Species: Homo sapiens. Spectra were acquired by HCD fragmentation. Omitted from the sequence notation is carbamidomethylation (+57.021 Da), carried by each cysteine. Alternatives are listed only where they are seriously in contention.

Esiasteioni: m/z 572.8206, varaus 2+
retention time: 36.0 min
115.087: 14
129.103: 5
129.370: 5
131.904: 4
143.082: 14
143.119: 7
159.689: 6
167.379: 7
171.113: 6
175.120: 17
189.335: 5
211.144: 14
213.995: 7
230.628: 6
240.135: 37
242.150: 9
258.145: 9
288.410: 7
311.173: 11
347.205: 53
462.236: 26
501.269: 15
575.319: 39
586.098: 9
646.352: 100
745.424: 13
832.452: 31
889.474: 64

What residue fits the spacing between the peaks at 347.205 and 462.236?
A gap of 115.031 fits aspartate (D), residue mass 115.027.

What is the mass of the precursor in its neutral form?
It is 1143.627 Da, since (m/z − 1.00728) × 2 gives that value.

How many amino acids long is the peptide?
It has 12 residues.

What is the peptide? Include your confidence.
#1 AAIGSVALDTAR [near certain]

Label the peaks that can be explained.
175.120: y1
347.205: y3
462.236: y4
575.319: y5
646.352: y6
745.424: y7
832.452: y8
889.474: y9
143.082: b2
115.087: a2
143.119: internal IG-CO
171.113: internal IG
240.135: internal IGS-H2O
242.150: internal AIG
258.145: internal IGS

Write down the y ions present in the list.
y1, y3, y4, y5, y6, y7, y8 and y9.